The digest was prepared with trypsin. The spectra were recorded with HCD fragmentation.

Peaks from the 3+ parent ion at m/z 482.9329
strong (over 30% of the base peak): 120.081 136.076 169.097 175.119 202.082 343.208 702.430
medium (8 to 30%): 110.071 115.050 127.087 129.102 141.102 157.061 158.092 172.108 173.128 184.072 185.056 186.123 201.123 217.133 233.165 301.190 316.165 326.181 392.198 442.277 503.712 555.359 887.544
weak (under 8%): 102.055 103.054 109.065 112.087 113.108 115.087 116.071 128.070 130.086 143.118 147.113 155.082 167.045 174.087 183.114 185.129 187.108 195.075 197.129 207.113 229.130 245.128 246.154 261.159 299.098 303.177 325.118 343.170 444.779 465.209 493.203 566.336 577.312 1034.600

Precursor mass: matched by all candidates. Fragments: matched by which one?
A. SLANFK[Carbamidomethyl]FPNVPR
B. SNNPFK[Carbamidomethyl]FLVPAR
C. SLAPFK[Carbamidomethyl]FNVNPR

It is B, SNNPFK[Carbamidomethyl]FLVPAR. Tally of matched b and y ions: 3 for A, 10 for B and 2 for C.

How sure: 90%
Annotated peaks: 112.087 = imm(R-NH3); 120.081 = imm(F); 141.102 = internal-PA-CO; 158.092 = y1-NH3; 169.097 = internal-PA; 172.108 = y3^2+; 174.087 = a2; 175.119 = y1; 184.072 = b2-H2O; 185.056 = b2-NH3; 197.129 = internal-VP; 202.082 = b2; 217.133 = internal-PF-CO; 229.130 = y2-NH3; 233.165 = internal-FL-CO; 245.128 = internal-PF; 246.154 = y2; 261.159 = internal-FL; 299.098 = b3-NH3; 326.181 = y3-NH3; 343.208 = y3; 442.277 = y4; 555.359 = y5; 566.336 = y9^2+; 577.312 = internal-PFK[Carbamidomethyl]F; 702.430 = y6; 887.544 = y7